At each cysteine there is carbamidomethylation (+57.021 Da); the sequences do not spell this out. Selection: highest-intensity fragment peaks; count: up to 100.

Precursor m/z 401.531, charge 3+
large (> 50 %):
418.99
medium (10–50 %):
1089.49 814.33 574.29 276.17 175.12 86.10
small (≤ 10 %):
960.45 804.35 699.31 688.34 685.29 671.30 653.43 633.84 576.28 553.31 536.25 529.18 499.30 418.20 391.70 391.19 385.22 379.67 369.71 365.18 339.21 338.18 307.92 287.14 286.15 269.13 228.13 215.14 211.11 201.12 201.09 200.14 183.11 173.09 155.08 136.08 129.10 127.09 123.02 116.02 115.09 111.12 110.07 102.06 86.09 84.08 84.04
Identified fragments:
y1 175.12
y2 276.17
y3 391.19
y8 804.35
y9 960.45
y10 1089.49
b5 553.31
y10-H2O++ 536.25
a2 215.14
int. PGSGDD 529.18
E-H2O immonium 84.04
L/I immonium 86.10
E immonium 102.06
Candidates: {"IERPGSGDDTR": 0.99}
Monoisotopic mass: 1201.5687 Da; Cleavages seen: 7 of 10; Observed mass: 1201.571 Da; Order taken from the database: P4-G5, S6-D8

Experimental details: The sample was taken from Pseudomonas aeruginosa BWHPSA046. Target proteins of the cyclophostin/cyclipostin analog inhibitor probe CyC32yne were captured from a total lysate of Pseudomonas aeruginosa PAO1 by click-chemistry activity-based protein profiling. Probe-treated lysate was compared with a DMSO control lysate by label-free proteomics. The proteins underwent trypsin digestion. Source instrument: Q Exactive Plus. Multiply charged fragments may be listed at their singly charged m/z, since the data were charge-deconvoluted.